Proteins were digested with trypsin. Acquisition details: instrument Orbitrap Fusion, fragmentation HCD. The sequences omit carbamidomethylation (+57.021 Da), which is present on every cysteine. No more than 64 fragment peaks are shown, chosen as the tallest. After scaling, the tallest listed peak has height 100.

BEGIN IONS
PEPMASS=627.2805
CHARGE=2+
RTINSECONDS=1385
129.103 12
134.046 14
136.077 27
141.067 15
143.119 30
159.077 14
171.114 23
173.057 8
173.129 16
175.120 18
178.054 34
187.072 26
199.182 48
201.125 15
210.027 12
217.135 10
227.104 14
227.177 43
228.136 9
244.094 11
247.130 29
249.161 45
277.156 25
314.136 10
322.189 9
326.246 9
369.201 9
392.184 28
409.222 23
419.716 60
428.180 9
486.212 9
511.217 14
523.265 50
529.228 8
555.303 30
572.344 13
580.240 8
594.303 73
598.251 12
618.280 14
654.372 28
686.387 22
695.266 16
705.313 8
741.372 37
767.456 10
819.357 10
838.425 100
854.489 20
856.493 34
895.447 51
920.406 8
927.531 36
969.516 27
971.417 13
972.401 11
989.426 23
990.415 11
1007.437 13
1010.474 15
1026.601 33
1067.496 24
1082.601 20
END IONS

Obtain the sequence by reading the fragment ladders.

Neutral precursor mass: 1252.546 Da, from m/z 627.2805 at charge 2+.

Reading from the C-terminal end, the y series starts at water plus a proton (19.018):
y1 175.120: +156.102 = R
y2 322.189: +147.069 = F
y3 409.222: +87.033 = S
y4 523.265: +114.043 = N
y5 594.303: +71.038 = A
y6 741.372: +147.069 = F
y7 838.425: +97.053 = P
y8 895.447: +57.022 = G
y9 1010.474: +115.027 = possibly D
y10 1067.496: +57.022 = G
Remainder from the last y ion to MH+: 186.06 = perhaps A + D, or E + G (order unknown)

Beginning at a proton (1.007), read the b ions from the N-terminus:
b 187.072: +186.065 = perhaps W, or A + D, or E + G (order unknown)
b 244.094: +57.022 = G

Sequence with mass gaps: [gap 186.065]G[gap 115.027]GPFANSFR.

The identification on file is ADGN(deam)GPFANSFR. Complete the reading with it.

186.065 = AD (calculated 186.064)
115.027 = N(deam) (calculated 115.027)
The whole peptide comes to 1252.547 Da, against 1252.546 measured.

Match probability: 99%
Peaks accounted for:
a2	159.077
y1	175.120
b2	187.072
b3	244.094
y2	322.189
y3	409.222
y7++	419.716
y4	523.265
y5	594.303
prec-H2O++	618.280
y6	741.372
y7	838.425
y8	895.447
y9	1010.474
y10	1067.496